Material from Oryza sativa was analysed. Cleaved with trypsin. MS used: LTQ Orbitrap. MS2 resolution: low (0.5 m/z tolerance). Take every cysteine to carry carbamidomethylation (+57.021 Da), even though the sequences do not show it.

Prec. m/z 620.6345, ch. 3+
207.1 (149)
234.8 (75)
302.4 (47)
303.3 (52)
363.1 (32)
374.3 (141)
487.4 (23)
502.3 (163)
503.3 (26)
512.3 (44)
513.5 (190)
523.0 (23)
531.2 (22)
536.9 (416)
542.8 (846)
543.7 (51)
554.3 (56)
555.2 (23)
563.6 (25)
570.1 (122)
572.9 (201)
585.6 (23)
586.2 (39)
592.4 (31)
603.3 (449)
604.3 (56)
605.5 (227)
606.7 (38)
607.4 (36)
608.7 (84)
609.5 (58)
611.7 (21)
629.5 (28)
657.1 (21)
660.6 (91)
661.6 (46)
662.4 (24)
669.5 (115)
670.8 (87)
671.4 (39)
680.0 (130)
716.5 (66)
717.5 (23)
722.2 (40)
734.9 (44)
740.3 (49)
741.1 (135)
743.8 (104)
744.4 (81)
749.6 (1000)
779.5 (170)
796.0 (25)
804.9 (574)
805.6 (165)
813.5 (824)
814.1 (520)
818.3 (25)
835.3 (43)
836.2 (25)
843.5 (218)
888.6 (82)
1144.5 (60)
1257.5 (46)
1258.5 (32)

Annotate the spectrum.
a2: 207.1
y5^2: 302.4
y2: 303.3
b3: 363.1
y3: 374.3
y4: 502.3
y4 isotope: 503.3
y9^2: 513.5
y14-18^3: 536.9
y14^3: 542.8
y10^2: 570.1
b10^2: 572.9
y5: 603.3
y5 isotope: 604.3
y11^2: 605.5
b11^2: 629.5
y12-18^2: 660.6
y12^2: 669.5
b12-18^2: 670.8
b12^2: 680.0
y6: 716.5
y6 isotope: 717.5
b6: 722.2
b13^2: 743.8
y13^2: 749.6
b14^2: 779.5
y14^2: 813.5
b7: 835.3
b7 isotope: 836.2
b15^2: 843.5
y8: 888.6
b10: 1144.5
b11: 1257.5
b11 isotope: 1258.5

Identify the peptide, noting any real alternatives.
SFQCQALHGDITQAQR (confidence 99%)